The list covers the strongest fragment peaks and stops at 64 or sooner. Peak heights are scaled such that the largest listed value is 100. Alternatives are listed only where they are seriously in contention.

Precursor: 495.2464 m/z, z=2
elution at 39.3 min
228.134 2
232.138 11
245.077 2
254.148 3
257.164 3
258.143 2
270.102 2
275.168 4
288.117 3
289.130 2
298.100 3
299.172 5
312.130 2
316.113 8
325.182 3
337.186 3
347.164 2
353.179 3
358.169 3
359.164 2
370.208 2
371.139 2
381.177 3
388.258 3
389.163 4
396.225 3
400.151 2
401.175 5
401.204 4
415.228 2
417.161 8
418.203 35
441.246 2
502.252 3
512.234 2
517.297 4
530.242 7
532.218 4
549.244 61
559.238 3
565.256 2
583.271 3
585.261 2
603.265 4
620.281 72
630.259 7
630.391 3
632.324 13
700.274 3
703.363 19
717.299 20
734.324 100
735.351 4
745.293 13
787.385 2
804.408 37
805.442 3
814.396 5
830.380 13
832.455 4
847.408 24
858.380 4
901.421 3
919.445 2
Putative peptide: AALNAMADGR [99%]
Mods: none
Theoretical neutral mass: 988.4760 Da
Mass error: +2.3 ppm
Cleavages seen: 7 of 9
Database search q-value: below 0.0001
Order not fixed by the main ion series: G9-R10
Identified fragments: y2 = 232.138, y3 = 347.164, y4 = 418.203, y5 = 549.244, y6 = 620.281, y7 = 734.324, y8 = 847.408, b4 = 370.208, b5 = 441.246, y4-NH3 = 401.175, y5-NH3 = 532.218, y7-NH3 = 717.299, y8-NH3 = 830.380, y9-NH3 = 901.421, b4-NH3 = 353.179, int. LN = 228.134, int. ALN = 299.172
Probable second peptide in the scan: ALTADEIQK, 2+, precursor 494.77. Ions: y4 = 517.297, y5 = 632.324, y6 = 703.363, y7 = 804.408

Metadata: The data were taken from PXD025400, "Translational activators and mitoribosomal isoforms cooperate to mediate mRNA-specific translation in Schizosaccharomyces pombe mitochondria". Taxonomy: Schizosaccharomyces pombe 927. Conditions of this sample: material: mitochondria; extract: anti-cMyc immunoprecipitate. The proteins had been digested by trypsin. Tandem mass spectra were obtained on timsTOF Pro.